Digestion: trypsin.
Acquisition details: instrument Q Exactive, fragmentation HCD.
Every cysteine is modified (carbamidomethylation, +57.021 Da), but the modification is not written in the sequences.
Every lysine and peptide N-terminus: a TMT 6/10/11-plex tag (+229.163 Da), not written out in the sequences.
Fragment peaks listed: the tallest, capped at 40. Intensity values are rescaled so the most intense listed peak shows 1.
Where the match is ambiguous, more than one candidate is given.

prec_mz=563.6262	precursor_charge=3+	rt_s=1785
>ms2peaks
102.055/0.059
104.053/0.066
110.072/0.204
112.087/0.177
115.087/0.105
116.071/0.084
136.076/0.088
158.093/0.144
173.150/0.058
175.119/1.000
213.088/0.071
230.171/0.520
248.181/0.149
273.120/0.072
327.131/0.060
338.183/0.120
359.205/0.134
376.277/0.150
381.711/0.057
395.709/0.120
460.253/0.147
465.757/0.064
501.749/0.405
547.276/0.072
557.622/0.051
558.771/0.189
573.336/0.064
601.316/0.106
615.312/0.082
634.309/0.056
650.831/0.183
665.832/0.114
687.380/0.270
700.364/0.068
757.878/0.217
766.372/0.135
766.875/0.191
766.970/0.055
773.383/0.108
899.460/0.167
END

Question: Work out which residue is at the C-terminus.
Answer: R (arginine).

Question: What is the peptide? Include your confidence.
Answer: EMGSRPDNIAVDR
Certainty: secure

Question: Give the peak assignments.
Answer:
- 102.055: immonium E
- 104.053: immonium M
- 112.087: immonium R-NH3
- 158.093: y1-NH3
- 175.119: y1
- 213.088: int(PD)
- 230.171: tag ion
- 273.120: y2-NH3
- 327.131: int(PDN)
- 395.709: b5²⁺
- 460.253: y4
- 501.749: b7²⁺
- 547.276: b3
- 557.622: precursor-H2O³⁺
- 558.771: b8²⁺
- 573.336: y5
- 615.312: b9²⁺
- 634.309: b4
- 650.831: b10²⁺
- 665.832: y12²⁺
- 687.380: y6
- 700.364: b11²⁺
- 757.878: b12²⁺
- 773.383: b5-NH3
- 899.460: y8

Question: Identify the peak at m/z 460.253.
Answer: m/z 460.253, ion y4, the last 4 residues (AVDR), charge 1+.

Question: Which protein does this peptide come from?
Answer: long-chain-fatty-acid--CoA ligase (ACSL3, A0A669EYU0), residues 252 to 264.

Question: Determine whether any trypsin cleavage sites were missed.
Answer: Zero.